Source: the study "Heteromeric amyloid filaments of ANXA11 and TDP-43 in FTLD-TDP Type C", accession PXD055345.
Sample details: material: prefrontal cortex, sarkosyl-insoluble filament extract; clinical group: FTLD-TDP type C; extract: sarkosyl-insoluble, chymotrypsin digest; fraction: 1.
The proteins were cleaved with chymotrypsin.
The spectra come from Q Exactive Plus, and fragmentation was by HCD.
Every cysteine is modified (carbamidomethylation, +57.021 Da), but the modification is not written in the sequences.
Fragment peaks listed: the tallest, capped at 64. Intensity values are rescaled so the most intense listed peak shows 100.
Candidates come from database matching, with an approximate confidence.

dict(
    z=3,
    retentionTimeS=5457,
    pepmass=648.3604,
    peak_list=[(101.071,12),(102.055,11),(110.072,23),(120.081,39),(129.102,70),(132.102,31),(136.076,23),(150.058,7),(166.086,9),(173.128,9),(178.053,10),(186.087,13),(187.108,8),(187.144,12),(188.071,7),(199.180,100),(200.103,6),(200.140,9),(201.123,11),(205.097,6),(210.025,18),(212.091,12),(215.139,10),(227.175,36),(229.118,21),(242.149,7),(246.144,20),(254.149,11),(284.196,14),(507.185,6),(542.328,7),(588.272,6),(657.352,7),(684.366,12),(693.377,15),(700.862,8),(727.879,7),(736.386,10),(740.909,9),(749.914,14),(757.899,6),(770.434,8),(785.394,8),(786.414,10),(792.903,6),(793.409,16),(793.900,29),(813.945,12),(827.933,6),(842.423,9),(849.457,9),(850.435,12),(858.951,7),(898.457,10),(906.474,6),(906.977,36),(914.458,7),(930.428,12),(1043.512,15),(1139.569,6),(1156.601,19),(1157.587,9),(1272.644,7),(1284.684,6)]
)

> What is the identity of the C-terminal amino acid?
It is leucine or isoleucine (L/I).

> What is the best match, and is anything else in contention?
LLGMKENQELKTIQANL
Estimated probability: 0.99

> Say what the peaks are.
y1 at 132.102, y2 at 246.144, y12^2 at 700.862, y15^2 at 858.951, b2 at 227.175, b3 at 284.196, b7 at 786.414, b8 at 914.458, b9 at 1043.512, b10 at 1156.601, b11 at 1284.684, b12^2 at 693.377, b13^2 at 749.914, b14^2 at 813.945, b15^2 at 849.457, b16^2 at 906.474, y2-NH3 at 229.118, y7-NH3 at 770.434, y15-NH3^2 at 850.435, y16-NH3^2 at 906.977, b10-NH3 at 1139.569, b12-H2O^2 at 684.366, b13-H2O^2 at 740.909, a2 at 199.180, int(AN) at 186.087, int(TI-CO) at 187.144, int(QA) at 200.103, int(TI) at 215.139, int(IQ) at 242.149, imm. Q at 101.071, imm. E at 102.055

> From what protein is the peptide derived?
Peroxisomal sarcosine oxidase (PIPOX, Q9P0Z9), residues 94 to 110.